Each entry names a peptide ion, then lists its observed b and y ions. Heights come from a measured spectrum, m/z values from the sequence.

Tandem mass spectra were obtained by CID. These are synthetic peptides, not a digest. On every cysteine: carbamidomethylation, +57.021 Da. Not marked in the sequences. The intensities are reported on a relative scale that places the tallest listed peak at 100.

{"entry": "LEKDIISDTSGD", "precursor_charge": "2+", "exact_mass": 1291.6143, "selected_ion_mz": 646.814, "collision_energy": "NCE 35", "mz": [243.13, 278.10, 371.23, 379.15, 457.75, 486.26, 494.17, 508.27, 551.78, 580.30, 581.20, 590.27, 599.34, 694.29, 712.42, 799.46, 807.37, 914.48, 922.40, 1015.53, 1050.49, 1102.56], "intensity": [3, 6, 2, 8, 2, 6, 9, 2, 3, 7, 77, 1, 29, 35, 100, 18, 3, 13, 4, 12, 11, 6], "ion": ["b2+", "y3+", "b3+", "y4+", "b8++", "b4+", "y5+", "b9++", "b10++", "b11++", "y6+", "y11++", "b5+", "y7+", "b6+", "b7+", "y8+", "b8+", "y9+", "b9+", "y10+", "b10+"]}

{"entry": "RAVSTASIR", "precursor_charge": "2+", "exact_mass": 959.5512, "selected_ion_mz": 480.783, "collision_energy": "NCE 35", "mz": [175.12, 228.15, 258.15, 274.16, 288.20, 293.67, 317.68, 327.21, 337.19, 367.21, 375.24, 393.73, 402.73, 414.25, 446.27, 515.29, 547.32, 586.33, 634.35, 673.36, 733.42, 786.45, 804.46], "intensity": [90, 7, 1, 1, 12, 2, 2, 10, 6, 2, 10, 2, 2, 11, 15, 17, 14, 51, 41, 96, 58, 87, 100], "ion": ["y1+", "b2+", "b5++", "y5++", "y2+", "b6++", "y6++", "b3+", "b7++", "y7++", "y3+", "b8++", "y8++", "b4+", "y4+", "b5+", "y5+", "b6+", "y6+", "b7+", "y7+", "b8+", "y8+"]}

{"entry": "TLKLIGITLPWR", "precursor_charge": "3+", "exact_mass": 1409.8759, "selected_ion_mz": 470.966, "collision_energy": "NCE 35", "mz": [175.12, 215.14, 228.66, 229.63, 286.17, 313.72, 336.70, 343.23, 361.20, 370.26, 393.24, 420.78, 421.75, 456.32, 458.25, 477.32, 478.29, 525.85, 534.83, 569.40, 571.34, 598.88, 626.42, 655.42, 672.38, 739.51, 840.56, 842.49, 953.64], "intensity": [3, 8, 3, 12, 7, 1, 15, 7, 3, 15, 15, 23, 6, 7, 100, 5, 1, 2, 1, 8, 12, 4, 6, 1, 14, 16, 14, 2, 2], "ion": ["y1+", "b2+", "b4++", "y3++", "y4++", "b6++", "y5++", "b3+", "y2+", "b7++", "y6++", "b8++", "y7++", "b4+", "y3+", "b9++", "y8++", "b10++", "y9++", "b5+", "y4+", "y10++", "b6+", "y11++", "y5+", "b7+", "b8+", "y7+", "b9+"]}

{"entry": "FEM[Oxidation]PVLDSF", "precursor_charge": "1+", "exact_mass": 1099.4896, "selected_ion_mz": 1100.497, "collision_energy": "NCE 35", "mz": [424.15, 481.23, 521.21, 620.27, 677.35, 733.36, 824.39, 848.39, 935.42], "intensity": [10, 2, 2, 32, 100, 53, 33, 55, 52], "ion": ["b3+", "y4+", "b4+", "b5+", "y6+", "b6+", "y7+", "b7+", "b8+"]}

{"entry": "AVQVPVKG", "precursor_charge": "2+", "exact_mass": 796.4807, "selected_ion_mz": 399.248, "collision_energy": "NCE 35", "mz": [171.11, 200.63, 204.13, 299.17, 303.20, 314.19, 361.73, 363.73, 495.29, 499.32, 594.36, 627.38], "intensity": [40, 8, 26, 71, 3, 59, 8, 5, 1, 57, 12, 100], "ion": ["b2+", "y4++", "y2+", "b3+", "y3+", "y6++", "b7++", "y7++", "b5+", "y5+", "b6+", "y6+"]}